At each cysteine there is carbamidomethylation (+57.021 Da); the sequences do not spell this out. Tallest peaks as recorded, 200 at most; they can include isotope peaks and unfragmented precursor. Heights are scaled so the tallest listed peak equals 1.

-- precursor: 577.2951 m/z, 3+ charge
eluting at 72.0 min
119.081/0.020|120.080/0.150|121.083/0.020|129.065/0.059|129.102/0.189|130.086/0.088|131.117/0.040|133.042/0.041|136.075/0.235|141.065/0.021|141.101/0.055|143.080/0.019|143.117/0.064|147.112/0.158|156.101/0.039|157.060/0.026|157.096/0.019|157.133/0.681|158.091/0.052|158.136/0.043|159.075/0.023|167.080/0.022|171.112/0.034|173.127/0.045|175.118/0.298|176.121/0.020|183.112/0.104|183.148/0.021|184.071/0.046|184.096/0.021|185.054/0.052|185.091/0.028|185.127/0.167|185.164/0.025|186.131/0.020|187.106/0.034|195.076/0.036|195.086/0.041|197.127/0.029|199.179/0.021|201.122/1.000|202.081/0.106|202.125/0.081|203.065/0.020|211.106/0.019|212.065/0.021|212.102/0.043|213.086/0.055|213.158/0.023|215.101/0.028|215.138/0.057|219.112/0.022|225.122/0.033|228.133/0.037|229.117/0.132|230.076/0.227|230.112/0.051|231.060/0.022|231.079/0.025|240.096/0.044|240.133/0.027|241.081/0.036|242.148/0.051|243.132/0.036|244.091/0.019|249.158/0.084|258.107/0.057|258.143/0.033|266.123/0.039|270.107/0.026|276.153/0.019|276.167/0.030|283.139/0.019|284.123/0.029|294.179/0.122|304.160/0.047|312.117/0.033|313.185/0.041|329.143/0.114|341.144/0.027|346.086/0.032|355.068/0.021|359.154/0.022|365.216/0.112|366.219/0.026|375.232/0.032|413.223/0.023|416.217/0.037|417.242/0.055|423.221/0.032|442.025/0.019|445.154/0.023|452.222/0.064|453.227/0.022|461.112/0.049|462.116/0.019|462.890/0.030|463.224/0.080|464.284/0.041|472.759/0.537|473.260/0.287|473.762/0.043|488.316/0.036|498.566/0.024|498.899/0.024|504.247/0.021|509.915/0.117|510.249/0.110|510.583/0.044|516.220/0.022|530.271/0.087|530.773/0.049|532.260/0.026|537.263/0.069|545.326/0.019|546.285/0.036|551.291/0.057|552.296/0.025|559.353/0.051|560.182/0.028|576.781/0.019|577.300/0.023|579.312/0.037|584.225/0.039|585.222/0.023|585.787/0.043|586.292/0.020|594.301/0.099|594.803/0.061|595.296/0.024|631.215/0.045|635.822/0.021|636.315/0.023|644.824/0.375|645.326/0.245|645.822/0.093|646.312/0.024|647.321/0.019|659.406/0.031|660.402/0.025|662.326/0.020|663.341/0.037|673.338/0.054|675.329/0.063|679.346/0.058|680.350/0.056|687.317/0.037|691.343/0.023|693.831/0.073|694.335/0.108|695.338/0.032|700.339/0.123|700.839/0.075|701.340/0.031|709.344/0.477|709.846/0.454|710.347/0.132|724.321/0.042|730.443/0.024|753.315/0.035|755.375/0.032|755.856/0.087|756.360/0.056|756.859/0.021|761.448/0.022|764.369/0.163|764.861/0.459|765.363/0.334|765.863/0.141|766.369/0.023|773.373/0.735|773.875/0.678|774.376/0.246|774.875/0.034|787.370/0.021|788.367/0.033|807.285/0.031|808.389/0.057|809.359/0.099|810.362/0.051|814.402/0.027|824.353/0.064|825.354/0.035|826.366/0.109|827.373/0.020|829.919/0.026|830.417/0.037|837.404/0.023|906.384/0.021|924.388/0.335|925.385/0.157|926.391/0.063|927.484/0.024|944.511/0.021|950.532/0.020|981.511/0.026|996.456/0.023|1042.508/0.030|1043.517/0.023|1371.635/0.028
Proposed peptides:
1. ALQETQDLREELER, very strong, 99%
Modifications: none
Molecular formula: C71H120N22O28
Theoretical neutral mass: 1728.8642 Da
Error: -0.4 ppm
Explained intensity: 59%
Cleavages seen: 13 of 13
Protein match: Myosin-10-like (myh14, A0A671X9Y8)
Position in protein: 1551-1564
Measured neutral mass: 1728.863 Da
Identified fragments: 201.122 internal-DL-CO, 773.373 y12²⁺, 157.133 a2, 773.875 y12²⁺+i, 472.759 y7²⁺, 709.344 y11²⁺, 764.861 y12-NH3²⁺, 709.846 y11²⁺+i, 644.824 y10²⁺, 765.363 y12-NH3²⁺+i, 175.118 y1, 473.260 y7²⁺+i, 774.376 y12²⁺+2i, 645.326 y10²⁺+i, 185.127 b2, 764.369 y12-H2O²⁺, 765.863 y12-NH3²⁺+2i, 710.347 y11²⁺+2i, 229.117 internal-DL, 700.339 y11-H2O²⁺, 594.301 y9²⁺, 645.822 y10²⁺+2i, 530.271 y8²⁺, 202.125 internal-DL-CO+i, 700.839 y11-H2O²⁺+i, 675.329 y5, 594.803 y9²⁺+i, 215.138 internal-EL-CO, 258.107 internal-QE, 417.242 y3, 158.091 y1-NH3, 242.148 internal-LQ, 230.112 internal-TQ, 530.773 y8²⁺+i, 304.160 y2, 240.096 internal-QE-H2O, 212.102 internal-TQ-H2O, 158.136 a2+i, 585.787 y9-NH3²⁺, 473.762 y7²⁺+2i, 313.185 b3, 830.417 y13²⁺+i, 416.217 y6²⁺, 243.132 internal-EL, 546.285 y4, 774.875 y12²⁺+3i, 225.122 internal-EL-H2O, 701.340 y11-H2O²⁺+2i, 1042.508 y8-NH3, 341.144 internal-QET-H2O, 814.402 y6-NH3, 829.919 y13²⁺, 927.484 y7-NH3, 766.369 y12-NH3²⁺+3i, 636.315 y10-NH3²⁺, 1043.517 y8-NH3+i, 359.154 internal-QET, 635.822 y10-H2O²⁺, 944.511 y7, 176.121 y1+i, 586.292 y9-NH3²⁺+i, 186.131 b2+i, 244.091 internal-QD

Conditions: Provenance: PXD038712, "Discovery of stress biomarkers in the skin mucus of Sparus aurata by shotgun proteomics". The material is from Sparus aurata. Proteins were digested with trypsin. The experiment used Q Exactive as its mass spectrometer.